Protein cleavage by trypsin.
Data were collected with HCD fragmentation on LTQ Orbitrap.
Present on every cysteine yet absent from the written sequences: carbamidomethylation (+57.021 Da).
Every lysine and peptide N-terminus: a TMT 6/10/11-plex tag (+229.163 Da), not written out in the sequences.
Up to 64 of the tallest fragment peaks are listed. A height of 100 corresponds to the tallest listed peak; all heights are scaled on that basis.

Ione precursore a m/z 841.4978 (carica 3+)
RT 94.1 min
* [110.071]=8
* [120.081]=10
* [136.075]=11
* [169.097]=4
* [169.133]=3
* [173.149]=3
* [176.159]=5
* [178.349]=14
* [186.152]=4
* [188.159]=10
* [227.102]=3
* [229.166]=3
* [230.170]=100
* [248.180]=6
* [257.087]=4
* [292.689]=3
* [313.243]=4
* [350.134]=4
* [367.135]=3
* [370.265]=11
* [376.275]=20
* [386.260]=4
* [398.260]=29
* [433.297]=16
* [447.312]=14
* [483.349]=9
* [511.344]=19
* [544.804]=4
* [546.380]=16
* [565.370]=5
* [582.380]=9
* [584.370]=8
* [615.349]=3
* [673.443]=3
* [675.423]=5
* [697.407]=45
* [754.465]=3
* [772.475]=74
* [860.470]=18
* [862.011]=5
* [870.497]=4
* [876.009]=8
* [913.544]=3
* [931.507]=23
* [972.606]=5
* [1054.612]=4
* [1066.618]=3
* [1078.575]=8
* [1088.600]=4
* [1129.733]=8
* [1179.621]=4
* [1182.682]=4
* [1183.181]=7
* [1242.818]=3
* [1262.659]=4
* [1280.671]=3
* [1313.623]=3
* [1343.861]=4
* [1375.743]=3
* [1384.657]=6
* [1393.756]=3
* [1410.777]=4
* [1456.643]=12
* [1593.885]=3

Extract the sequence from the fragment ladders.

The precursor at m/z 841.4978 with charge 3+ has a neutral mass of 2521.472 Da.

Series: y; read from: C-terminus; start: water plus a proton (19.018):
y1 376.275: +357.257 = K(+229.16)
y2 433.297: +57.022 = G
y3 546.380: +113.083 = L/I
y4 675.423: +129.043 = E
y5 772.475: +97.052 = P
y6 1129.733: +357.258 = K(+229.16)
y7 1242.818: +113.085 = L/I
y8 1343.861: +101.043 = T
The whole peptide (MH+) lies 1178.62 above the last y ion, matching an unresolved gap

From a start of one proton (1.007), the b ions read from the N-terminal end:
b2 398.260: +397.253 = a gap that could be A + P, after taking off the terminal +229.16
b3 511.344: +113.084 = L/I
b4 582.380: +71.036 = A
b5 697.407: +115.027 = D
b6 860.470: +163.063 = Y
b7 931.507: +71.037 = A
b8 1078.575: +147.068 = F
b9 1179.621: +101.046 = T
b10 1280.671: +101.050 = T
b11 1393.756: +113.085 = L/I

What the steps support is {397.253}LADYAFTTLKPELGK; they leave the rest open. Each L may be isoleucine.

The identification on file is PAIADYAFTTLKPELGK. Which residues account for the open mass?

397.253 = [TMT6plex]-PA (calculated 397.253)
Calculated mass 2521.476 Da; observed 2521.472 Da.

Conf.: very strong
Matched peaks: 120.081 Imm-F, 136.075 Imm-Y, 227.102 int PE, 230.170 whole tag, 350.134 int ADY, 370.265 a2, 376.275 y1, 398.260 b2, 433.297 y2, 483.349 a3, 511.344 b3, 546.380 y3, 565.370 y6 2+, 582.380 b4, 673.443 int TTLK, 675.423 y4, 697.407 b5, 754.465 y5-H2O, 772.475 y5, 860.470 b6, 876.009 b12 2+, 913.544 y12 2+, 931.507 b7, 1054.612 y15-NH3 2+, 1078.575 b8, 1129.733 y6, 1179.621 b9, 1242.818 y7, 1262.659 b10-H2O, 1280.671 b10, 1343.861 y8, 1375.743 b11-H2O, 1393.756 b11